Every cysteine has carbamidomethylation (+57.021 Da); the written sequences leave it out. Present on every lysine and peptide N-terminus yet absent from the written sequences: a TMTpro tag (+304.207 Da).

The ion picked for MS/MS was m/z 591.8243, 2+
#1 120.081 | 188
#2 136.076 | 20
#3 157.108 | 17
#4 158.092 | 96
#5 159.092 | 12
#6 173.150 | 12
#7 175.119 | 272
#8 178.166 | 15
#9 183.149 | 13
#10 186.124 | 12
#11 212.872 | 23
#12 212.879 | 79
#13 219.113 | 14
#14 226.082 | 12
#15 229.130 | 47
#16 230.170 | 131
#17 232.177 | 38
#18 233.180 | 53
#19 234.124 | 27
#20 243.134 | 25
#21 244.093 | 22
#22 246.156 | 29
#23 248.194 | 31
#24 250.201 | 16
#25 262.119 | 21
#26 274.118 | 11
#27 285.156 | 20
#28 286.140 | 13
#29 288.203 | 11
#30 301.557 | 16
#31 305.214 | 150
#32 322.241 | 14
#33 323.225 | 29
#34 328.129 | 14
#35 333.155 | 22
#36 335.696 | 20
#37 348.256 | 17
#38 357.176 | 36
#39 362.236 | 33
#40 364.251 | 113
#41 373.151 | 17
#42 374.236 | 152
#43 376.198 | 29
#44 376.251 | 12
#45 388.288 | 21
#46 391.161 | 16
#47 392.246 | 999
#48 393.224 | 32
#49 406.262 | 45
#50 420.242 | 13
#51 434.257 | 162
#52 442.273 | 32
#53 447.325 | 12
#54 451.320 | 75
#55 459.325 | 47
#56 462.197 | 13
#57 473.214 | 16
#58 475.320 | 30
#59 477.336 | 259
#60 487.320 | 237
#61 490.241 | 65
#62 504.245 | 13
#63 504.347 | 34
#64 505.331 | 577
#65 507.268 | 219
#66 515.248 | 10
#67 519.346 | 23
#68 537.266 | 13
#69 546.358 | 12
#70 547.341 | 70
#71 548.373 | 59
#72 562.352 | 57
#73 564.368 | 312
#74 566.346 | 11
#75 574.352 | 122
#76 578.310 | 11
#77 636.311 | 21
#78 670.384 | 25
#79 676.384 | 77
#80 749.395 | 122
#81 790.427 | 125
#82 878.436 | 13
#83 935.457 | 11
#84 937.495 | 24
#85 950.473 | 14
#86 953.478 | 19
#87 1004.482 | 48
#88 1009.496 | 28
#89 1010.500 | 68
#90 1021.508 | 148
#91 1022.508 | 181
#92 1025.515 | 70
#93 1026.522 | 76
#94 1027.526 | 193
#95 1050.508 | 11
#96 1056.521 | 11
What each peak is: y1 (175.12) | y2 (246.16) | y3 (393.22) | y4 (507.27) | y5 (636.31) | y6 (749.40) | b1 (434.26) | b2 (547.34) | b3 (676.38) | b4 (790.43) | b5 (937.50) | y1-H2O (157.11) | y1-NH3 (158.09) | y2-NH3 (229.13) | y3-NH3 (376.20) | y4-NH3 (490.24) | a1 (406.26) | a2 (519.35) | NFA internal (333.16) | IEN internal (357.18) | ENF-H2O internal (373.15) | ENF internal (391.16) | ENFA internal (462.20) | IENF internal (504.25) | immonium F (120.08) | cleaved tag (305.21)
Assignment: EIENFAR
Reliability: 0.99
PTMs: only the fixed ones
Mass error: -2.1 ppm
Protein's organism: Rattus norvegicus
Order taken from the database: none

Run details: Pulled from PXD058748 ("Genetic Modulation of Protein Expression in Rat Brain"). The analysed material came from Rattus norvegicus. Enzymatic digestion was performed using trypsin. The peptide ions were fragmented by HCD; the mass spectrometer was Orbitrap Fusion.